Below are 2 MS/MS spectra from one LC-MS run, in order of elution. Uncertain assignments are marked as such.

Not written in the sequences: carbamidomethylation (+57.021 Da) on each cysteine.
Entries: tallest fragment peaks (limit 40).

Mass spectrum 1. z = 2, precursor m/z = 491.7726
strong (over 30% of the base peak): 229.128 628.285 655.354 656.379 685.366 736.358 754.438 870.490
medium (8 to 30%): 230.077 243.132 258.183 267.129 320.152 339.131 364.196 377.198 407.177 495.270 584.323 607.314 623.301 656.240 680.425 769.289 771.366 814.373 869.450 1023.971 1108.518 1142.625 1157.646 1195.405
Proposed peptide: unidentified

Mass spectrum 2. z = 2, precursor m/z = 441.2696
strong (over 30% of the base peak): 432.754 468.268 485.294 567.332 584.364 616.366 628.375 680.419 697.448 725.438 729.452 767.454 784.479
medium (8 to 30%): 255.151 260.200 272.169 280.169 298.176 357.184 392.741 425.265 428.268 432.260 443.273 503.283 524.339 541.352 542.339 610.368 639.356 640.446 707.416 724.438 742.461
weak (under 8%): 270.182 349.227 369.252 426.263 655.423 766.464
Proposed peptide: TVPVPRGR
Est. probability: 0.40
Peak labels:
270.182  a3
280.169  b3-H2O
298.176  b3
432.260  prec-H2O²⁺
432.754  prec-NH3²⁺
468.268  y4-NH3
485.294  y4
567.332  y5-NH3
584.364  y5
707.416  b7

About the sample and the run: This one is from Oncorhynchus mykiss. Sample details: material: posterior intestinal mucosa; treatment: Yersinia ruckeri biotype 2 (A7959-11) bath exposure; time: 3 days post exposure; extract: FASP tryptic digest. The digest was prepared with trypsin. For these measurements the instrument was TripleTOF 5600.